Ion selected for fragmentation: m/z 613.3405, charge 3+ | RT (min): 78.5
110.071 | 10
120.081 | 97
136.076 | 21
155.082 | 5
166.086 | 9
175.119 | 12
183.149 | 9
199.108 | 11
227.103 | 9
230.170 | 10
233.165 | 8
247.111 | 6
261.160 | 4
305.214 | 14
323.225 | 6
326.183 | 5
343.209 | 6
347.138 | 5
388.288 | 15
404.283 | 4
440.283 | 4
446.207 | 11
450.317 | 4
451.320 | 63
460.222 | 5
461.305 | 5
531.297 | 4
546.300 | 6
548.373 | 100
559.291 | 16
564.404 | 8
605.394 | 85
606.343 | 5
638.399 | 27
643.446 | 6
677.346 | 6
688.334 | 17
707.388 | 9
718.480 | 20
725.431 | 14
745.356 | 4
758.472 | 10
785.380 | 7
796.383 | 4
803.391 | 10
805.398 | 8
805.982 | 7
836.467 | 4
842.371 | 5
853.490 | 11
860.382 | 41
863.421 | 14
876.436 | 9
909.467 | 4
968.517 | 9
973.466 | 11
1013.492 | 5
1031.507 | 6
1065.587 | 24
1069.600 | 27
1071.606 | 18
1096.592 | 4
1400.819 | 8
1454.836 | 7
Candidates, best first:
* VM[+15.9949]AGALEGDIFIGPK[+304.2071]: 0.50
* VM[+15.9949]AGALEGDLFIGPK[+304.2071]: 0.50
Assignments under the best match: {"y2": 548.373, "immonium F": 120.081, "y3": 605.394, "y1": 451.320, "b9": 860.382, "y4": 718.480, "b7": 688.334, "b6": 559.291, "whole tag": 305.214, "b5": 446.207, "b10": 973.466, "int IF-CO": 233.165, "b2": 247.111, "int M[+15.9949]AGA": 347.138, "int GP": 155.082, "b9-H2O": 842.371, "b10-CH4SO": 909.467, "b9-CH4SO": 796.383, "a6": 531.297, "b8": 745.356, "int IF": 261.160}

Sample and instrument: Sample species: Rattus norvegicus. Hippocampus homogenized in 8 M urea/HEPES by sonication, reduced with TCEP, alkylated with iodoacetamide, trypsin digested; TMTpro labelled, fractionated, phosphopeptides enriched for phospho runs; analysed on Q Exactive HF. Experimental condition: material: hippocampus; time: young adult (8 weeks old at start); tmt mix: ethanol gavage and water gavage rats; fraction: 21. Proteolysis was carried out with trypsin. Instrument | Q Exactive HF.